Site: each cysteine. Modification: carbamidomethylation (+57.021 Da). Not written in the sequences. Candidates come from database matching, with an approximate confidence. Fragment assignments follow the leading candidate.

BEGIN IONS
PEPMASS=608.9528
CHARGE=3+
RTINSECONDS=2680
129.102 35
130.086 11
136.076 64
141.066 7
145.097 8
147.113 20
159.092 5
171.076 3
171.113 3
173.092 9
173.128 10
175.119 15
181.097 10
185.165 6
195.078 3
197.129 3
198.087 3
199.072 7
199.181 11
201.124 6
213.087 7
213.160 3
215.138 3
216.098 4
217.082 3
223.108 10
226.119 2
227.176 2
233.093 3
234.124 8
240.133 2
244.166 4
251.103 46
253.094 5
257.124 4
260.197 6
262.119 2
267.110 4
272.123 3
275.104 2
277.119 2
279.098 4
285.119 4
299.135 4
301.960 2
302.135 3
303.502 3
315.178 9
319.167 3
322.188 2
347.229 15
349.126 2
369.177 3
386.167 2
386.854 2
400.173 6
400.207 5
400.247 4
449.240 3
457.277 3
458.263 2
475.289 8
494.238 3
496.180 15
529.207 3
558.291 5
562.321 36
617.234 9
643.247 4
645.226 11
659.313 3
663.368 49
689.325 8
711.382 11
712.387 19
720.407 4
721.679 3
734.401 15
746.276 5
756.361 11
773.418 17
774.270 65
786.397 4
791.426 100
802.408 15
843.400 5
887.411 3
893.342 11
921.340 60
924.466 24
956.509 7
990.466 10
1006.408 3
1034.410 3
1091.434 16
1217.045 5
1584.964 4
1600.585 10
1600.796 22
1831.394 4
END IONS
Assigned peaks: 147.113 y1 | 260.197 y2 | 347.229 y3 | 475.289 y4 | 562.321 y5 | 663.368 y6 | 734.401 y7 | 791.426 y8 | 279.098 b2 | 645.226 b5 | 774.270 b6 | 921.340 b7 | 1091.434 b9 | 129.102 y1-H2O | 130.086 y1-NH3 | 457.277 y4-H2O | 458.263 y4-NH3 | 773.418 y8-H2O | 251.103 a2 | 617.234 a5 | 746.276 a6 | 893.342 a7 | 145.097 internal AT-CO | 171.113 internal LG | 173.092 internal AT | 173.128 internal SI-CO | 198.087 internal SQ-H2O | 201.124 internal SI | 216.098 internal SQ | 253.094 internal DH | 267.110 internal HE | 277.119 internal EF | 496.180 internal NDHE | 529.207 internal DHEF | 136.076 Y immonium
Candidate: DYNDHEFLGATSQSIK
Confidence in the match: 0.99
Mods: none; Formula: C79H117N21O29; Monoisotopic mass: 1823.8326 Da; Error: +2.2 ppm; Matched intensity: 64%; Cleavages seen: 12 of 15; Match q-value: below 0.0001; Measured neutral mass: 1823.837 Da; Order not shown by the fragments: D1-Y2, N3-H5

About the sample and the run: The sample under study is from Schistosoma mansoni. Cleaved with trypsin.